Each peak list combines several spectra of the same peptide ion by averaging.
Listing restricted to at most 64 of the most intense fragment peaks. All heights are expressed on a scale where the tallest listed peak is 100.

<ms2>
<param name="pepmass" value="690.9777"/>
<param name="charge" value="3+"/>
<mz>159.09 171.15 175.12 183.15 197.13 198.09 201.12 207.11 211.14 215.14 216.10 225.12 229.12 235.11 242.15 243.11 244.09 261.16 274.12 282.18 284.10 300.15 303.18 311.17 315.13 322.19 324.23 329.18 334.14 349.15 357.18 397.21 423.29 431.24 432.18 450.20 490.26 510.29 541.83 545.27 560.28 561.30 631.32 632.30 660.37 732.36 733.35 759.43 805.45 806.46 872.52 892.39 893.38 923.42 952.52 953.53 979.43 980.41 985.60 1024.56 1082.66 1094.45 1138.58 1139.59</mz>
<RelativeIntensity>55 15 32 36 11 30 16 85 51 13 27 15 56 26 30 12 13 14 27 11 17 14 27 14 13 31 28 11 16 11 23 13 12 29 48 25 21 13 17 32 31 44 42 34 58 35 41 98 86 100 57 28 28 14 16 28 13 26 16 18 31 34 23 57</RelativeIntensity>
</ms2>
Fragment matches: 207.11 [a2] | 159.09 [imm(W)] | 631.32 [y5] | 732.36 [y6] | 1094.45 [y9] | 175.12 [y1] | 545.27 [b5-H2O] | 560.28 [y4] | 431.24 [y3] | 893.38 [y7 13C] | 892.39 [y7] | 303.18 [y2] | 235.11 [b2] | 450.20 [b4] | 311.17 [internal-NTI-H2O] | 979.43 [y8] | 349.15 [b3] | 329.18 [internal-NTI]
Top hit: SFNTIIDWN[+0.9840]SC[+57.0215]TAEQQR
Certainty: 99%
Modified residues: deamidation on N9 and carbamidomethylation on C11
Matched intensity: 29%
Bond coverage: 12 of 16
Species: Escherichia coli

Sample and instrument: The sample analysed here came from Escherichia coli. Fragmentation = HCD.